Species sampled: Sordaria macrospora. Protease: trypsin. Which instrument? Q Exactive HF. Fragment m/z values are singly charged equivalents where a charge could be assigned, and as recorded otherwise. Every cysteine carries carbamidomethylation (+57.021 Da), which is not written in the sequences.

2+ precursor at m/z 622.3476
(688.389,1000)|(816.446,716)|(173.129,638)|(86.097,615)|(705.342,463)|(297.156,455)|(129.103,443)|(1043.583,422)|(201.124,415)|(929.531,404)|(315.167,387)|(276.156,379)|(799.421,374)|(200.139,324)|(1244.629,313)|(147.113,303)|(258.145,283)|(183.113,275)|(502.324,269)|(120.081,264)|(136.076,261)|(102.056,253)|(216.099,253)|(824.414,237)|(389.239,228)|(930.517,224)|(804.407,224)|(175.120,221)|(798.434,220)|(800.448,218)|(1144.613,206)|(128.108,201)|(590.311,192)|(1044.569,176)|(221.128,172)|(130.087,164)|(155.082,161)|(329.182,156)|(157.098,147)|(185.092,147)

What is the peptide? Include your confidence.
VTNLQGELLEK
Confidence: secure, 99%

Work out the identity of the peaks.
| m/z | ion |
|---|---|
| 86.10 | imm. L/I |
| 102.06 | imm. E |
| 129.10 | y1-H2O |
| 130.09 | y1-NH3 |
| 147.11 | y1 |
| 173.13 | a2 |
| 183.11 | b2-H2O |
| 201.12 | b2 |
| 216.10 | int TN |
| 258.15 | y2-H2O |
| 276.16 | y2 |
| 297.16 | b3-H2O |
| 315.17 | b3 |
| 329.18 | int TNL |
| 389.24 | y3 |
| 502.32 | y4 |
| 688.39 | y6 |
| 798.43 | y7-H2O |
| 799.42 | y7-NH3 |
| 816.45 | y7 |
| 929.53 | y8 |
| 1043.58 | y9 |
| 1144.61 | y10 |

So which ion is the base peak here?
The m/z 688.389 peak is y6, meaning the last 6 residues (GELLEK), charge 1+.

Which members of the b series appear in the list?
b2 and b3.

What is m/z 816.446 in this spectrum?
The ion at m/z 816.446 is y7, corresponding to the last 7 residues (QGELLEK), charge 1+.

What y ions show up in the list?
y1, y2, y3, y4, y6, y7, y8, y9 and y10.